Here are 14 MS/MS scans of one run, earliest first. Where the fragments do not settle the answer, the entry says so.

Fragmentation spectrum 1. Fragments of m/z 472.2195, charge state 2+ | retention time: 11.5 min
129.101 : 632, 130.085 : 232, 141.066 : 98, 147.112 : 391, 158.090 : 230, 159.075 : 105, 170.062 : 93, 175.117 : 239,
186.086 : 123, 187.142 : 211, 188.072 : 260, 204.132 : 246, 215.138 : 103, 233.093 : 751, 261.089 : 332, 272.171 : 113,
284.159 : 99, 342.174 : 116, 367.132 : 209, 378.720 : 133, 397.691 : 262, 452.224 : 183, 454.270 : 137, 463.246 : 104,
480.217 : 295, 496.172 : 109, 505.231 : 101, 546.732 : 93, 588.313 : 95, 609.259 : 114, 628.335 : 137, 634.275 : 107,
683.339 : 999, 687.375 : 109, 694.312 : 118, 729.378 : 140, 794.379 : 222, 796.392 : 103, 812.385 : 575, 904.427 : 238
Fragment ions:
147.112	y1
204.132	y2
454.270	y4
683.339	y7
342.174	y7^2
812.385	y8
261.089	b2
129.101	y1-H2O
130.085	y1-NH3
794.379	y8-H2O
397.691	y8-H2O^2
233.093	a2
367.132	internal GGDH
Putative peptide: MEGGDHIGK
How sure: 0.99
Modifications: none; Calculated mass: 942.4229 Da; Mass error: +1.6 ppm; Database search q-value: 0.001

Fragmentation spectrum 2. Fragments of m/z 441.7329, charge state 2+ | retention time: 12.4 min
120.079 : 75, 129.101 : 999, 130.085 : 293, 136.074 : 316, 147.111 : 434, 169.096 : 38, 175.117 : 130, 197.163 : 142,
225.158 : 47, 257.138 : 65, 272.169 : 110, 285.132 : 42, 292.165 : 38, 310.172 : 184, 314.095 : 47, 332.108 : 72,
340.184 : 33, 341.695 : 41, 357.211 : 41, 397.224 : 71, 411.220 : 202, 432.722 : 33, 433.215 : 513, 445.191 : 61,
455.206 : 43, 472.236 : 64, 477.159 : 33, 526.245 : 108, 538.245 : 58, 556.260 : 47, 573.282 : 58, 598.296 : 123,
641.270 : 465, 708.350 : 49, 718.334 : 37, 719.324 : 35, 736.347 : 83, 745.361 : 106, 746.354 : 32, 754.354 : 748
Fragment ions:
147.111	y1
310.172	y2
411.220	y3
526.245	y4
641.270	y5
754.354	y6
357.211	b3
472.236	b4
573.282	b5
736.347	b6
129.101	y1-H2O
130.085	y1-NH3
292.165	y2-H2O
225.158	b2-NH3
340.184	b3-NH3
455.206	b4-NH3
556.260	b5-NH3
718.334	b6-H2O
719.324	b6-NH3
708.350	a6
432.722	parent-H2O^2
433.215	parent-NH3^2
314.095	internal DDT-H2O
332.108	internal DDT
445.191	internal LDDT
136.074	immonium Y
Putative peptide: KLDDTYK
How sure: 0.99
Modifications: none; Calculated mass: 881.4494 Da; Mass error: +2.0 ppm; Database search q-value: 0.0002

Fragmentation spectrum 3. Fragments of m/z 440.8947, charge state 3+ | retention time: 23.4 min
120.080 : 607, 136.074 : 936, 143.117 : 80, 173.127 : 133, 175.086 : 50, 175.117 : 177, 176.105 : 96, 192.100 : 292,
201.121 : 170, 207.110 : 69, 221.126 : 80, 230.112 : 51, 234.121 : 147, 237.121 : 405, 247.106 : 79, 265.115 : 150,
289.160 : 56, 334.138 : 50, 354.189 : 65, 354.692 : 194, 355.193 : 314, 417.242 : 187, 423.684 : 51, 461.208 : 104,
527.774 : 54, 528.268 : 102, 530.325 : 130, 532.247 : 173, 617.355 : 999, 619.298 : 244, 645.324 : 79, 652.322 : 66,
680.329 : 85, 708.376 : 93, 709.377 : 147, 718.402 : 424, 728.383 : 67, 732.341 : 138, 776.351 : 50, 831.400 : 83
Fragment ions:
175.117	y1
417.242	y3
530.325	y4
617.355	y5
Putative peptide: GVIDM(ox)GNSLIER at M+1
How sure: 0.75

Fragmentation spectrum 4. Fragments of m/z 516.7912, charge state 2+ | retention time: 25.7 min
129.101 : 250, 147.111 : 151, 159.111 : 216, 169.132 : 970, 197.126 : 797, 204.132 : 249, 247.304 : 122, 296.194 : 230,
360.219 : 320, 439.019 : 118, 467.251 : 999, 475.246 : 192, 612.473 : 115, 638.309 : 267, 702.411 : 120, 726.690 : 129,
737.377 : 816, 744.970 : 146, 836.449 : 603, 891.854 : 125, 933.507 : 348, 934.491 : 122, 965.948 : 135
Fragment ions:
147.111	y1
204.132	y2
360.219	y4
475.246	y5
638.309	y6
737.377	y7
836.449	y8
933.507	y9
467.251	y9^2
197.126	b2
296.194	b3
129.101	y1-H2O
169.132	a2
Putative peptide: VPVVYDGVGK
How sure: 0.99
Modifications: none; Calculated mass: 1031.5651 Da; Mass error: +2.6 ppm; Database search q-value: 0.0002

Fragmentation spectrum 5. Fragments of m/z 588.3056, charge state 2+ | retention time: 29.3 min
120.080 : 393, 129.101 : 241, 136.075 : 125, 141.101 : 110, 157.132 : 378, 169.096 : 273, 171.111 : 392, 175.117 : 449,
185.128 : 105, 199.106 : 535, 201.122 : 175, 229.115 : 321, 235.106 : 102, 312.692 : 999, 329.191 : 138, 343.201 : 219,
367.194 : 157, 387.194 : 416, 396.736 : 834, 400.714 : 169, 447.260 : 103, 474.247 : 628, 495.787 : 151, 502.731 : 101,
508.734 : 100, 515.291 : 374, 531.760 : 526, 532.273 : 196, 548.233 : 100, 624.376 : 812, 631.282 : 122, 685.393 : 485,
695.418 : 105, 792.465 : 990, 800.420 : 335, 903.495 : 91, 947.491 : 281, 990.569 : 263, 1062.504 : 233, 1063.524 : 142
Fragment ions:
175.117	y1
387.194	y3
515.291	y4
685.393	y6
343.201	y6^2
800.420	y7
400.714	y7^2
947.491	y8
474.247	y8^2
1062.504	y9
531.760	y9^2
229.115	b2
548.233	b5
201.122	a2
171.111	internal GI
120.080	immonium F
Putative peptide: IDFDGIKPDR
How sure: 0.99
Modifications: none; Calculated mass: 1174.5982 Da; Mass error: -1.4 ppm; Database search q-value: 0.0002

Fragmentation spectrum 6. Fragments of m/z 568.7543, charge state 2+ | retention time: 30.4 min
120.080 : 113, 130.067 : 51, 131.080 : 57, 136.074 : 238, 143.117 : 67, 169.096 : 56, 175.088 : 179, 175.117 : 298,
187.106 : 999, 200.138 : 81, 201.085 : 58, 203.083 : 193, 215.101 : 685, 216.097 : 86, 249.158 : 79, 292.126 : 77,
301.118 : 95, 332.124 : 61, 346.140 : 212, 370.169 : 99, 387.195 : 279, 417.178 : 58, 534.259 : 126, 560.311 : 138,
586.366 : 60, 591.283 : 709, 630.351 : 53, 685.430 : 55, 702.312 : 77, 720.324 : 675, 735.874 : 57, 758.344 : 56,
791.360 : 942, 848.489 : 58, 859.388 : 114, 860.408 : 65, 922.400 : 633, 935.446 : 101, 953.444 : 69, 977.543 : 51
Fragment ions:
175.117	y1
387.195	y3
534.259	y4
591.283	y5
720.324	y6
791.360	y7
922.400	y8
215.101	b2
346.140	b3
417.178	b4
370.169	y3-NH3
702.312	y6-H2O
187.106	a2
175.088	internal MA-CO
201.085	internal AE
203.083	internal MA
332.124	internal MAE
120.080	immonium F
Putative peptide: DVMAEGFPDR
How sure: 0.99
Modifications: none; Calculated mass: 1135.4968 Da; Mass error: -2.4 ppm; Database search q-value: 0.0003
Looks chimeric with: SAGAYVQIVAR (2+, m/z 567.82): b3 216.097, y5 586.366, y6 685.430, y7 848.489

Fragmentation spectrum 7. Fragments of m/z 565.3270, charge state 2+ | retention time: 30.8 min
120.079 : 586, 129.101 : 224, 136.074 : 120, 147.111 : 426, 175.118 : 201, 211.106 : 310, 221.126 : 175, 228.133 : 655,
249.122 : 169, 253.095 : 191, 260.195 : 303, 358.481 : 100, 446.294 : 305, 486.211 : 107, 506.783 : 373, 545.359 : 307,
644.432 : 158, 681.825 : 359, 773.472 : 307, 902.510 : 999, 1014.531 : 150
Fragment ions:
147.111	y1
260.195	y2
446.294	y4
545.359	y5
644.432	y6
773.472	y7
902.510	y8
228.133	b2
486.211	b4
129.101	y1-H2O
506.783	y9-H2O^2
211.106	b2-NH3
Putative peptide: VQEEVVSVLK
How sure: 0.99
Modifications: none; Calculated mass: 1128.6390 Da; Mass error: +0.4 ppm; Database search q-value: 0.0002

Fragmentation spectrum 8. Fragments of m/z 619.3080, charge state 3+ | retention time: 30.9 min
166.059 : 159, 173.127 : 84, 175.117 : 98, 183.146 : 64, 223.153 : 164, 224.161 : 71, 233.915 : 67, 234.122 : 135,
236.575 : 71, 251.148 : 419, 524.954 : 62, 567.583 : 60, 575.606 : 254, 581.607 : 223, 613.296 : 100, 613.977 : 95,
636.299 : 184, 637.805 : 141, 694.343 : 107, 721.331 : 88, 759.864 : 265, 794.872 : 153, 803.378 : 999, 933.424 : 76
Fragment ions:
175.117	y1
721.331	y5
933.424	y7
637.805	y10^2
694.343	y11^2
759.864	y12^2
803.378	y13^2
581.607	y14^3
251.148	b2
794.872	y13-NH3^2
223.153	a2
613.296	parent-H2O^3
Putative peptide: LHSMIANRPDWC(cam)ISR
How sure: 0.99
Modifications: carbamidomethylation on C12; Calculated mass: 1854.8981 Da; Mass error: +2.2 ppm; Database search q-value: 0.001

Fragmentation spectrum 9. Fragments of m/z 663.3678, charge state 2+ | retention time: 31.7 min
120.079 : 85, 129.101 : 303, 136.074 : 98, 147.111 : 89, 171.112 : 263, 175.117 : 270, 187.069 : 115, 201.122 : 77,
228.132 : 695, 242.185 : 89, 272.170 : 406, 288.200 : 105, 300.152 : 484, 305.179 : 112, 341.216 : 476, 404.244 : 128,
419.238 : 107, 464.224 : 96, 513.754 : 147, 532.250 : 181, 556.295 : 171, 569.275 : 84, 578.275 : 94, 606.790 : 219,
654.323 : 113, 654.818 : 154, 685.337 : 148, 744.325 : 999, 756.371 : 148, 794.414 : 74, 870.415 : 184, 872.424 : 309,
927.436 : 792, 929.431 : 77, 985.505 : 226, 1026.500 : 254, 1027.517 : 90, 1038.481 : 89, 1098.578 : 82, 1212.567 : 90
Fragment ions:
175.117	y1
272.170	y2
532.250	y4
744.325	y6
872.424	y7
985.505	y8
1098.578	y9
228.132	b2
341.216	b3
242.185	internal LK
Putative peptide: LNILKPDMEPR
How sure: 0.99
Modifications: none; Calculated mass: 1324.7173 Da; Mass error: +2.8 ppm; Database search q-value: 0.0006

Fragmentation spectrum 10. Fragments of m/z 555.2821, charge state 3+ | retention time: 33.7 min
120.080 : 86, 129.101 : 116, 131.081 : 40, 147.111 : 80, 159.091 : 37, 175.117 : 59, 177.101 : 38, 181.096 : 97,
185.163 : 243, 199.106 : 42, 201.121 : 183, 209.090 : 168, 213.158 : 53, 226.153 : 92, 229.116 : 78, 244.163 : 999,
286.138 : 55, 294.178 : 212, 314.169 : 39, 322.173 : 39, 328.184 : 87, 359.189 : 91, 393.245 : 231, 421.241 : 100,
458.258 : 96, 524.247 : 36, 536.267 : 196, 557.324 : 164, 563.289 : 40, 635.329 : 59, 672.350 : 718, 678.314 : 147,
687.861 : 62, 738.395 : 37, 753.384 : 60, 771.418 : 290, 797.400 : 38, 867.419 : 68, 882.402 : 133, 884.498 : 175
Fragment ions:
175.117	y1
687.861	y12^2
753.384	y13^2
557.324	y10-NH3^2
131.081	a2
Putative peptide: ASMDELKDAAESLKR
How sure: 0.60

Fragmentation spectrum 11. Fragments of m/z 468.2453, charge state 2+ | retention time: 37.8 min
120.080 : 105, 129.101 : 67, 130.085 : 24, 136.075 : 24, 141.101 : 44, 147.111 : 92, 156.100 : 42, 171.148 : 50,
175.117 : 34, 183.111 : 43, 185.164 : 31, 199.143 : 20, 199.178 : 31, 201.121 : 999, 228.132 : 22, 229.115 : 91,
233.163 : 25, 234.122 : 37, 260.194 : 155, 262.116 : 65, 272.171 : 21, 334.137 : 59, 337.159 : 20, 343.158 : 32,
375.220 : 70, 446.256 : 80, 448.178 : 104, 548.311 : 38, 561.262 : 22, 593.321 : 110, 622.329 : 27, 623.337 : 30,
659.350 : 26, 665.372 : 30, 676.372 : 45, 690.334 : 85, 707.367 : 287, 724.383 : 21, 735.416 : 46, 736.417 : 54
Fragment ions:
147.111	y1
260.194	y2
375.220	y3
446.256	y4
593.321	y5
707.367	y6
229.115	b2
343.158	b3
561.262	b5
129.101	y1-H2O
130.085	y1-NH3
690.334	y6-NH3
201.121	a2
228.132	internal IN
234.122	internal NF-CO
262.116	internal NF
334.137	internal FAD
448.178	internal NFAD
120.080	immonium F
Putative peptide: DINFADLK
How sure: 0.99
Modifications: none; Calculated mass: 934.4760 Da; Mass error: +0.1 ppm; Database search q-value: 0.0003

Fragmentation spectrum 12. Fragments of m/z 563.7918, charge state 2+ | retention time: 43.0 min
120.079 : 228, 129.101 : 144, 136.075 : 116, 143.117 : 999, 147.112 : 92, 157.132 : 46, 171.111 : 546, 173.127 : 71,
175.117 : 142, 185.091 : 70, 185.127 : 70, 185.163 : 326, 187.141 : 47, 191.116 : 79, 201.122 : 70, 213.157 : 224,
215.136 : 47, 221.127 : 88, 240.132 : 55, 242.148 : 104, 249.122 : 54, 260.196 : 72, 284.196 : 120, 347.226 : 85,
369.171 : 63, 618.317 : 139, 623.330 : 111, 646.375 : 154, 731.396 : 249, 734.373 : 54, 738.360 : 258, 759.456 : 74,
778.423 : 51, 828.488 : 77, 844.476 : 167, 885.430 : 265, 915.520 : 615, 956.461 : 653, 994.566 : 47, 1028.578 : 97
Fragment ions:
147.112	y1
260.196	y2
347.226	y3
623.330	y5
738.360	y6
885.430	y7
956.461	y8
171.111	b2
242.148	b3
129.101	y1-H2O
143.117	a2
173.127	internal SL-CO
201.122	internal SL
120.079	immonium F
Putative peptide: AVAFDFESLK
How sure: 0.99
Modifications: none; Calculated mass: 1125.5706 Da; Mass error: -1.4 ppm; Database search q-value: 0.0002

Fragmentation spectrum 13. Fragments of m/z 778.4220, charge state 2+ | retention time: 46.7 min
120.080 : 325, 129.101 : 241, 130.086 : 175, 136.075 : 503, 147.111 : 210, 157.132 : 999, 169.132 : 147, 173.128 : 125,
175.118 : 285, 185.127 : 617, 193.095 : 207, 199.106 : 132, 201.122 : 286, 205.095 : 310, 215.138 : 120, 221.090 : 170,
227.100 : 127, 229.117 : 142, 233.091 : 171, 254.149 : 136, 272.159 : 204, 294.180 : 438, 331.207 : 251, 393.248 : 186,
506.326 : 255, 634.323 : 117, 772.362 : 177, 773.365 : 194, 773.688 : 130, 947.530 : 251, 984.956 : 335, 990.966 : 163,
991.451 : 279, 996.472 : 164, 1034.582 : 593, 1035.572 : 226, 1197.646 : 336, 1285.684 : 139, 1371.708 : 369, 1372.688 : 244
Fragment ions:
147.111	y1
294.180	y2
393.248	y3
506.326	y4
1034.582	y9
1197.646	y10
1371.708	y12
185.127	b2
272.159	b3
129.101	y1-H2O
130.086	y1-NH3
634.323	y11-NH3^2
254.149	b3-H2O
157.132	a2
173.128	internal LS-CO
201.122	internal LS
229.117	internal EV
120.080	immonium F
136.075	immonium Y
Putative peptide: ALSSYSNEVVLVFK
How sure: 0.99
Modifications: none; Calculated mass: 1554.8294 Da; Mass error: +0.1 ppm; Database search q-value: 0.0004

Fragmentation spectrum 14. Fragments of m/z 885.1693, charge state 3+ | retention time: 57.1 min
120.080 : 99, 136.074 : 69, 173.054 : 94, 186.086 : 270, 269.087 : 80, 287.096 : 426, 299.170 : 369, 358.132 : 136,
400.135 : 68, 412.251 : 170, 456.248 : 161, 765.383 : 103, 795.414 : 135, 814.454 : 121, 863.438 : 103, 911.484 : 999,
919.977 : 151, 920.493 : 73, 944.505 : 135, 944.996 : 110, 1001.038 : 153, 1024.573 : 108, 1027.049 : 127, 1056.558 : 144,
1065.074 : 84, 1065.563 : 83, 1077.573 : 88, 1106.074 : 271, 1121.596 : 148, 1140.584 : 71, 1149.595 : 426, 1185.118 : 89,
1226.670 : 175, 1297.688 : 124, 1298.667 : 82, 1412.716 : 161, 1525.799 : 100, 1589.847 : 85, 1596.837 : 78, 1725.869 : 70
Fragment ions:
1226.670	y11
1589.847	y14
795.414	y14^2
944.505	y17^2
1001.038	y18^2
1065.074	y19^2
1121.596	y20^2
186.086	b2
299.170	b3
412.251	b4
920.493	b17^2
1056.558	y19-NH3^2
911.484	b17-H2O^2
Putative peptide: ANLLIQLANLPEHPESVPINMLVK
How sure: 0.90
Modifications: none; Calculated mass: 2652.4673 Da; Mass error: +7.1 ppm; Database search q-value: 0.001

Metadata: The digesting enzyme was trypsin. Mass spectrometer: Orbitrap Exploris 480. Fragmentation method: HCD.